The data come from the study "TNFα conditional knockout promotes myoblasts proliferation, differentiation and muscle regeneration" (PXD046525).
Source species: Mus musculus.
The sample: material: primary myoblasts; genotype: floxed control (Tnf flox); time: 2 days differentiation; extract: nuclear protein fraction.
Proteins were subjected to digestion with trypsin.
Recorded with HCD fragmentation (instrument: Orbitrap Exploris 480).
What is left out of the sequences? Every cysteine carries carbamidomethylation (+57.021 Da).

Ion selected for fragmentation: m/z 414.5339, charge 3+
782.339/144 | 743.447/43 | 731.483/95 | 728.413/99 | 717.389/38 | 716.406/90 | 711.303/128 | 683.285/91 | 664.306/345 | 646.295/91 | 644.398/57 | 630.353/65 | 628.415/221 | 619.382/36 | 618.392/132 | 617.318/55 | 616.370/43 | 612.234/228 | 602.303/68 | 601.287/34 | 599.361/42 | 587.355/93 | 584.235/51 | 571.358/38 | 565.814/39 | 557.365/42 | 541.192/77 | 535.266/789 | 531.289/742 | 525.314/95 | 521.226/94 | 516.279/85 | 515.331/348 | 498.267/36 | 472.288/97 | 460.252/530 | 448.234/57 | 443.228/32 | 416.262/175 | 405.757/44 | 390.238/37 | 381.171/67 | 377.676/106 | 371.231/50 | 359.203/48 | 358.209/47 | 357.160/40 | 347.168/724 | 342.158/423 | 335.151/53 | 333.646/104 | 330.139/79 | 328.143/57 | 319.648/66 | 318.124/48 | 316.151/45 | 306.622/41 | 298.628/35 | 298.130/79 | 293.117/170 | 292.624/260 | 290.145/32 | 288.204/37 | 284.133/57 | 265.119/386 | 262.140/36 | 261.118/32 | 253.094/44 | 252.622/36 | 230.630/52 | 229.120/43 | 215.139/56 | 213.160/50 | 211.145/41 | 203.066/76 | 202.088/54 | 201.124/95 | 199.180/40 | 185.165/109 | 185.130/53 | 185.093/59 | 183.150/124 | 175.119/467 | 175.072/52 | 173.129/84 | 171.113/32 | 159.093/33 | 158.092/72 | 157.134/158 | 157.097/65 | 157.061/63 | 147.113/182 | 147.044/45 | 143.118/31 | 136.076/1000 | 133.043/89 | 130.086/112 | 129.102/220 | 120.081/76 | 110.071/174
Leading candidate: GWHCAVALGDR, probability 99%
Monoisotopic mass: 1240.5771 Da
Mass error: +2.2 ppm
Share of listed intensity explained: 29%
Backbone bonds with an ion: 7 of 10
Taxon: Mus musculus
Precursor neutral mass: 1240.580 Da
Order not shown by the fragments: G1-H3, C4-A5
Peak labels:
imm. H	110.071
imm. C(cam)	133.043
y1-NH3	158.092
imm. W	159.093
y1	175.119
y4++	230.630
y2	290.145
b5++	306.622
y3-NH3	330.139
y3	347.168
b3	381.171
y4-NH3	443.228
y4	460.252
y5	531.289
b5	612.234
y6	630.353
b6	711.303
b7	782.339